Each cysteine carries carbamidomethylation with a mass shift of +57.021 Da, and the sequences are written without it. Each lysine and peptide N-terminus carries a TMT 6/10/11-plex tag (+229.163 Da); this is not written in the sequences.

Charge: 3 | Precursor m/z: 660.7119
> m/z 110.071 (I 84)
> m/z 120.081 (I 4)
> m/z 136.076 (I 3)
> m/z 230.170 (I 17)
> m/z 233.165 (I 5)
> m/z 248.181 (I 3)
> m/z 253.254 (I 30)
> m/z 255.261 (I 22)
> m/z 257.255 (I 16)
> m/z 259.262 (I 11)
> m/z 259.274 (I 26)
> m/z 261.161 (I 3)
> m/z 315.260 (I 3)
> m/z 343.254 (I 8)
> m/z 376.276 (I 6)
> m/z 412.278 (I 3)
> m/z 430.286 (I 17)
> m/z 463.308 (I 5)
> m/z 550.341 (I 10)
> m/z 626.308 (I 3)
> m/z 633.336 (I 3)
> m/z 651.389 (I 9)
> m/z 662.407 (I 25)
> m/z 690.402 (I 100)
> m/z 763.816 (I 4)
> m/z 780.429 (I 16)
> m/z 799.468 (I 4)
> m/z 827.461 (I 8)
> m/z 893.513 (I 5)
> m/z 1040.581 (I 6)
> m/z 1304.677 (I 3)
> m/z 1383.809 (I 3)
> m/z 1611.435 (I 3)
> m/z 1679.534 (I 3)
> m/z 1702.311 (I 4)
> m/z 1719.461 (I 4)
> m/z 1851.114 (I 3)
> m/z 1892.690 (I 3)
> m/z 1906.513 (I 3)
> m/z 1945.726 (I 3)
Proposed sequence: LSPYHLFIETSSK
Est. probability: 0.99
Modifications: only the fixed ones | Chemical formula: C87[13C]8H148N18[15N]2O25 | Precursor error: +0.3 ppm | Source protein: Coactosin-like protein (MGAL_10B065648, A0A8B6FSW2) | Location: 111-123 | Species: Mytilus galloprovincialis | Precursor neutral mass: 1979.114 Da | Residues the ladder does not order: P3-Y4
Ion assignments: 110.071 = imm. H, 120.081 = imm. F, 136.076 = imm. Y, 230.170 = tag ion, 233.165 = internal-LF-CO, 261.161 = internal-LF, 315.260 = a1, 343.254 = b1, 376.276 = y1, 412.278 = b2-H2O, 430.286 = b2, 463.308 = y2, 550.341 = y3, 651.389 = y4, 662.407 = a4, 690.402 = b4, 780.429 = y5, 799.468 = a5, 827.461 = b5, 893.513 = y6, 1040.581 = y7

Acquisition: Organism(s): Mytilus galloprovincialis. The protein sample was treated with trypsin for digestion. Which instrument? LTQ Orbitrap Elite.